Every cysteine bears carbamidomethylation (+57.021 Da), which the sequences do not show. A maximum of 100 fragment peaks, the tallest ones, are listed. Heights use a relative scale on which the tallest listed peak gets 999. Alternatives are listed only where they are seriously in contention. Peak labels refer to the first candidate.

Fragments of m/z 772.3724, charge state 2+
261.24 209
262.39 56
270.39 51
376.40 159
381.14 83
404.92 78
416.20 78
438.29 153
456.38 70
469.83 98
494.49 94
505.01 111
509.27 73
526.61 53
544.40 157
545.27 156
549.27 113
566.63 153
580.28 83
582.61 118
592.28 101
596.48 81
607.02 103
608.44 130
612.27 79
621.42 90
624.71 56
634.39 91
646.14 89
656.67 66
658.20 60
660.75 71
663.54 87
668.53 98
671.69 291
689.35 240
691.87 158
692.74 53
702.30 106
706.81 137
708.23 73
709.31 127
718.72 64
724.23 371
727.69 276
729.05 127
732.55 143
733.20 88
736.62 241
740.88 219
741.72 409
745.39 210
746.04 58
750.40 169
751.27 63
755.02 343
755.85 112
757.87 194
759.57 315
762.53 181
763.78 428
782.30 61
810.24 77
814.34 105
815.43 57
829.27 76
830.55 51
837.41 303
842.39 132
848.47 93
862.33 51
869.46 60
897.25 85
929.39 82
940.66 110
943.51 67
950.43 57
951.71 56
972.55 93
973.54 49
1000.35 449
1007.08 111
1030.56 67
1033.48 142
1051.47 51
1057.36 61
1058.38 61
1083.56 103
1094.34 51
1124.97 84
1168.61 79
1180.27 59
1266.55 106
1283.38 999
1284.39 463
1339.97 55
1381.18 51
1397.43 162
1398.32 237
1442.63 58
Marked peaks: nothing assigned
Proposed peptide: none found

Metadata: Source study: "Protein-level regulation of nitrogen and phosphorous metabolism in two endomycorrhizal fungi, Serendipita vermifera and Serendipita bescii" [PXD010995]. This sample is of Serendipita vermifera MAFF 305830 origin. Sample details: method: 2D LC-MS/MS, LTQ Orbitrap. The proteins underwent trypsin digestion. Fragment tolerance: 0.5 m/z.